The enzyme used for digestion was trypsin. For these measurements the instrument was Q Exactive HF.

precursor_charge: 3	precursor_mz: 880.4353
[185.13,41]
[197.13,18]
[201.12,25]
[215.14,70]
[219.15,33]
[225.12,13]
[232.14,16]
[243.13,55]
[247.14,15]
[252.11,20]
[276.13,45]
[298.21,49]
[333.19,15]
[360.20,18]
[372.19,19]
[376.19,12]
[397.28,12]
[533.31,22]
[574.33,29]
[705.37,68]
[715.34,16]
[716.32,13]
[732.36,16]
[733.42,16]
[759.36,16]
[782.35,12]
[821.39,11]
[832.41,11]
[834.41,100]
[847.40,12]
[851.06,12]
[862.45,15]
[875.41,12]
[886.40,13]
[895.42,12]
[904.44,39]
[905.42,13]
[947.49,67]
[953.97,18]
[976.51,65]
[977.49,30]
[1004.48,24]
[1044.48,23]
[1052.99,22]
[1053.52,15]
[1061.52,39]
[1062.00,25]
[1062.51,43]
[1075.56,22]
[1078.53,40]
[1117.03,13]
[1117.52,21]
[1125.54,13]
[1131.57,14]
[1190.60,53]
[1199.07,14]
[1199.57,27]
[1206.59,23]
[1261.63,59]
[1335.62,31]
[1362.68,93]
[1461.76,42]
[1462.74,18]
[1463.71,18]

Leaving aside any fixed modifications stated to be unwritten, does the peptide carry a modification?
None.

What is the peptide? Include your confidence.
ELFQNTVNTEKEQMIEMTLQGR
Posterior probability: 99%

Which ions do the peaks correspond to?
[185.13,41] none
[197.13,18] none
[201.12,25] int(TV)
[215.14,70] a2+
[219.15,33] none
[225.12,13] b2-H2O+
[232.14,16] y2+
[243.13,55] b2+
[247.14,15] none
[252.11,20] none
[276.13,45] int(FQ)
[298.21,49] none
[333.19,15] none
[360.20,18] y3+
[372.19,19] b3-H2O+
[376.19,12] none
[397.28,12] none
[533.31,22] none
[574.33,29] y5+
[705.37,68] y6+
[715.34,16] b6-H2O+
[716.32,13] b6-NH3+
[732.36,16] y12++
[733.42,16] none
[759.36,16] none
[782.35,12] none
[821.39,11] none
[832.41,11] b7+
[834.41,100] y7+
[847.40,12] y14++
[851.06,12] none
[862.45,15] none
[875.41,12] none
[886.40,13] none
[895.42,12] y15-H2O++
[904.44,39] y15++
[905.42,13] none
[947.49,67] y8+
[953.97,18] y16++
[976.51,65] none
[977.49,30] none
[1004.48,24] y17++
[1044.48,23] none
[1052.99,22] y18-NH3++
[1053.52,15] none
[1061.52,39] y18++
[1062.00,25] none
[1062.51,43] none
[1075.56,22] none
[1078.53,40] y9+
[1117.03,13] y19-NH3++
[1117.52,21] y19-NH3++ M+1
[1125.54,13] y19++
[1131.57,14] none
[1190.60,53] none
[1199.07,14] y20++
[1199.57,27] y20++ M+1
[1206.59,23] y10+
[1261.63,59] none
[1335.62,31] y11+
[1362.68,93] none
[1461.76,42] none
[1462.74,18] none
[1463.71,18] y12+

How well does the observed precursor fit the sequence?
Against the calculated m/z of 880.4316, the error is +4.2 ppm.

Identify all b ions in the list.
b2 and b7.

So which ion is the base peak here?
The ion y7+ accounts for m/z 834.41: the last 7 residues (EMTLQGR), charge 1+.